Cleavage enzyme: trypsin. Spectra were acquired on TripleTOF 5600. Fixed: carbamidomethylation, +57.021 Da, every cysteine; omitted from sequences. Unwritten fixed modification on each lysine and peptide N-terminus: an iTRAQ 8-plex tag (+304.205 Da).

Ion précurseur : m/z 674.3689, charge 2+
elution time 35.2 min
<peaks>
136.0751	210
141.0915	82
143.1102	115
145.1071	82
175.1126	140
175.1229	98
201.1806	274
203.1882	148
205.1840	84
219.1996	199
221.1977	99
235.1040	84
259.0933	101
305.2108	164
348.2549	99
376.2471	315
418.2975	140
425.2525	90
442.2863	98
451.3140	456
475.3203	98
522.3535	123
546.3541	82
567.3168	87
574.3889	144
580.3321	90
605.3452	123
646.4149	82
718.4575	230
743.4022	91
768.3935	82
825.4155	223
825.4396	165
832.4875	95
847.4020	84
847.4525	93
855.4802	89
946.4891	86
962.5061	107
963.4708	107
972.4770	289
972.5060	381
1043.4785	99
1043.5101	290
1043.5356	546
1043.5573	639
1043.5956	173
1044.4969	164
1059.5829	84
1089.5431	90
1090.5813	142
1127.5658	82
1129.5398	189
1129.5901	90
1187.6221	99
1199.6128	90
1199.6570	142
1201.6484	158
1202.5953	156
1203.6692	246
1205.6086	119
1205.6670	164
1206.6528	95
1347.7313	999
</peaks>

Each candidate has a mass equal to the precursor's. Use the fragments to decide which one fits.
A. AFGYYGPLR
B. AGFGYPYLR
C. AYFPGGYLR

It's A: AFGYYGPLR. Count of matched b and y ions: 8 for A, 4 for B and 2 for C.

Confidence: high, 99%
Assignments: y5 605.3452, y6 768.3935, y7 825.4155, y8 972.5060, b1 376.2471, b3 580.3321, b4 743.4022, b6 963.4708, y4-NH3 425.2525, a1 348.2549, prec 1347.7313, Y immonium 136.0751, whole tag 305.2108